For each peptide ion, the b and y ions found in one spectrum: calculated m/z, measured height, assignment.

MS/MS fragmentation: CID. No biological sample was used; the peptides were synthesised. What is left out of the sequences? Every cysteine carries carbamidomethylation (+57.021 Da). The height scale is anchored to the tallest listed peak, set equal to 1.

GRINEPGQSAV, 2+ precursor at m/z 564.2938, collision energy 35
189.12 -- 0.020 y2
214.13 -- 0.010 b2
276.16 -- 0.070 y3
327.21 -- 0.010 b3
426.72 -- 0.020 b8++
441.26 -- 0.200 b4
461.24 -- 0.120 y5
470.24 -- 0.080 b9++
505.75 -- 1.000 b10++
535.78 -- 0.050 y10++
558.29 -- 0.380 y6
570.30 -- 0.200 b5
667.35 -- 0.020 b6
687.33 -- 0.040 y7
724.37 -- 0.010 b7
801.37 -- 0.010 y8
852.43 -- 0.200 b8
914.46 -- 0.010 y9
939.46 -- 0.060 b9
1010.50 -- 0.020 b10

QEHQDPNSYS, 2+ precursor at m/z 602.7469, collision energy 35
269.11 -- 0.173 y2
395.17 -- 0.067 b3
425.18 -- 0.040 b7++
468.69 -- 0.160 b8++
474.20 -- 0.027 y8++
523.23 -- 0.093 b4
538.72 -- 0.013 y9++
550.23 -- 1.000 b9++
567.24 -- 0.187 y5
638.25 -- 0.160 b5
682.27 -- 0.040 y6
735.31 -- 0.027 b6
810.33 -- 0.027 y7
849.35 -- 0.093 b7
936.38 -- 0.253 b8
947.39 -- 0.013 y8

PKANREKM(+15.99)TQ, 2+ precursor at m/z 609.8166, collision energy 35
248.12 -- 0.100 y2
395.16 -- 0.100 y3
497.24 -- 0.300 y8++
523.25 -- 0.200 y4
536.78 -- 0.600 b9++
561.29 -- 0.600 y9++
567.34 -- 0.200 b5
696.38 -- 0.300 b6
824.47 -- 1.000 b7
971.51 -- 0.200 b8
993.48 -- 0.300 y8

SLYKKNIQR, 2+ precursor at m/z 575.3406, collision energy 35
175.12 -- 0.060 y1
201.12 -- 0.050 b2
246.64 -- 0.050 b4++
303.18 -- 0.100 y2
329.70 -- 0.020 y5++
364.19 -- 0.080 b3
393.75 -- 0.180 y6++
416.26 -- 0.090 y3
424.26 -- 0.020 b7++
475.28 -- 0.850 y7++
488.28 -- 0.010 b8++
492.28 -- 0.020 b4
530.30 -- 0.570 y4
531.82 -- 0.170 y8++
620.38 -- 0.080 b5
658.40 -- 1.000 y5
734.42 -- 0.020 b6
786.49 -- 0.320 y6
847.50 -- 0.060 b7
949.56 -- 0.160 y7
975.56 -- 0.050 b8

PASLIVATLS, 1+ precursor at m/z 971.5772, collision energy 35
369.21 -- 0.042 b4
482.30 -- 0.208 b5
581.37 -- 0.333 b6
652.40 -- 0.625 b7
753.45 -- 0.667 b8
803.49 -- 0.042 y8
866.53 -- 1.000 b9

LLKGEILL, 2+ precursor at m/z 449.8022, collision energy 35
132.10 -- 0.120 y1
227.18 -- 0.140 b2
245.19 -- 0.150 y2
327.71 -- 0.050 b6++
355.27 -- 0.040 b3
358.27 -- 0.030 y3
384.25 -- 0.680 b7++
393.26 -- 0.100 y7++
541.33 -- 0.080 b5
544.33 -- 0.020 y5
654.42 -- 0.430 b6
672.43 -- 0.320 y6
767.50 -- 1.000 b7
785.51 -- 0.050 y7

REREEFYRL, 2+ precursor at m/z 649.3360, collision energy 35
286.15 -- 0.047 b2
424.21 -- 0.016 b6++
442.25 -- 0.297 b3
505.74 -- 0.047 b7++
506.76 -- 0.078 y7++
571.29 -- 0.234 b4
583.79 -- 1.000 b8++
598.33 -- 0.141 y4
700.34 -- 0.031 b5
727.38 -- 0.109 y5
856.42 -- 0.062 y6
1010.47 -- 0.047 b7
1012.52 -- 0.047 y7

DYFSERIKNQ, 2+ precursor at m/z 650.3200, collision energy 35
261.12 -- 0.180 y2
279.10 -- 0.150 b2
389.21 -- 0.100 y3
399.67 -- 0.020 b6++
426.17 -- 0.060 b3
437.74 -- 0.090 y7++
502.30 -- 0.130 y4
511.27 -- 0.350 y8++
513.20 -- 0.020 b4
520.26 -- 0.080 b8++
577.29 -- 0.440 b9++
592.81 -- 0.600 y9++
642.24 -- 1.000 b5
658.40 -- 0.110 y5
787.44 -- 0.100 y6
798.34 -- 0.120 b6
874.47 -- 0.320 y7
911.43 -- 0.210 b7
1021.54 -- 0.170 y8
1039.52 -- 0.520 b8
1153.56 -- 0.100 b9

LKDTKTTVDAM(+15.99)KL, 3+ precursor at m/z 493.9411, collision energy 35
242.19 -- 0.110 b2
260.20 -- 0.030 y2
293.68 -- 0.020 b5++
297.15 -- 0.010 y5++
344.21 -- 0.030 b6++
346.69 -- 0.020 y6++
357.21 -- 0.070 b3
394.73 -- 0.050 b7++
397.21 -- 0.020 y7++
407.23 -- 0.080 y3
444.26 -- 0.250 b8++
447.73 -- 0.050 y8++
458.26 -- 0.080 b4
478.27 -- 0.140 y4
501.78 -- 0.030 b9++
511.78 -- 0.030 y9++
537.30 -- 0.030 b10++
562.30 -- 0.170 y10++
586.36 -- 0.110 b5
593.30 -- 0.250 y5
610.81 -- 0.160 b11++
619.82 -- 1.000 y11++
674.86 -- 0.160 b12++
683.87 -- 0.480 y12++
687.40 -- 0.030 b6
692.36 -- 0.090 y6
788.45 -- 0.010 b7
793.41 -- 0.050 y7
887.52 -- 0.010 b8
894.46 -- 0.040 y8

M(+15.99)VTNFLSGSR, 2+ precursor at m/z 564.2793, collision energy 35
175.12 -- 0.020 y1
247.11 -- 0.260 b2
262.15 -- 0.030 y2
319.17 -- 0.190 y3
348.16 -- 0.110 b3
406.20 -- 0.500 y4
441.23 -- 0.020 y8++
462.20 -- 0.050 b4
519.29 -- 0.370 y5
609.27 -- 0.210 b5
666.36 -- 0.240 y6
722.35 -- 0.140 b6
780.40 -- 0.370 y7
809.39 -- 0.060 b7
866.41 -- 0.010 b8
881.45 -- 1.000 y8
953.44 -- 0.020 b9
980.52 -- 0.030 y9

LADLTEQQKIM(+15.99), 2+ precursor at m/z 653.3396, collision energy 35
279.14 -- 0.270 y2
300.16 -- 0.390 b3
407.23 -- 0.600 y3
413.24 -- 0.160 b4
447.22 -- 0.060 y7++
503.77 -- 0.090 y8++
514.29 -- 0.310 b5
535.29 -- 0.460 y4
561.28 -- 0.290 y9++
570.82 -- 0.120 b10++
596.80 -- 0.090 y10++
643.33 -- 0.210 b6
663.35 -- 0.280 y5
771.39 -- 0.230 b7
792.39 -- 0.620 y6
893.44 -- 0.730 y7
899.45 -- 0.330 b8
1006.52 -- 0.110 y8
1027.54 -- 0.340 b9
1121.55 -- 0.110 y9
1140.63 -- 1.000 b10